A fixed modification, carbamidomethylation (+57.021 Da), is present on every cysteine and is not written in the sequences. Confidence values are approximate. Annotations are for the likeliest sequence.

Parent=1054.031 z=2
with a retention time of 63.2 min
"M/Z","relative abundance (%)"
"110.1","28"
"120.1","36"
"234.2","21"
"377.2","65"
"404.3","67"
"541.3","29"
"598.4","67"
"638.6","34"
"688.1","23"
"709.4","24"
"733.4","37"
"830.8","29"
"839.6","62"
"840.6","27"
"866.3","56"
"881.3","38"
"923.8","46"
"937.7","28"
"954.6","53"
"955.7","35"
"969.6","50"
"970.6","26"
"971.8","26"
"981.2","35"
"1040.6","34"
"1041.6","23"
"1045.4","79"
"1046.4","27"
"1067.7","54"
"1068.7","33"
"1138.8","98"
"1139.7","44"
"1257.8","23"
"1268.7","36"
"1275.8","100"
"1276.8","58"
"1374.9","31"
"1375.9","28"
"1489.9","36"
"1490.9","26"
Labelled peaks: 110.1 [Imm-H], 234.2 [a2 or y2], 377.2 [b3], 404.3 [y4], 541.3 [y5], 598.4 [y6], 638.6 [y12^2+], 688.1 [y13^2+], 709.4 [y7-NH3], 733.4 [b7], 830.8 [y16^2+], 839.6 [y8], 840.6 [y8 isotope], 866.3 [y17^2+], 923.8 [y18^2+], 937.7 [b18^2+], 954.6 [y9], 955.7 [y9 isotope], 969.6 [b9], 970.6 [b9 isotope], 1040.6 [b10], 1041.6 [b10 isotope], 1045.4 [p-H2O^2+], 1067.7 [y10], 1068.7 [y10 isotope], 1138.8 [y11], 1139.7 [y11 isotope], 1257.8 [y12-H2O], 1268.7 [b12], 1275.8 [y12], 1276.8 [y12 isotope], 1374.9 [y13], 1375.9 [y13 isotope], 1489.9 [y14], 1490.9 [y14 isotope]
Best match: FNDAGLDVHAIDLQGHGLSK - 99%
PTMs: none; Elemental formula: C92H143N27O30; Source protein: Serine aminopeptidase S33 domain-containing protein (TGME49_286580, S8F5C0); Measured neutral mass: 2106.047 Da; Residues whose order the peaks leave open: F1-N2, G5-L6, L13-Q14, G17-L18, S19-K20

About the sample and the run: Organism(s): Toxoplasma gondii. Peptides were generated by digestion with trypsin. Spectra from Orbitrap Eclipse. MS2 resolution: low (0.5 m/z tolerance).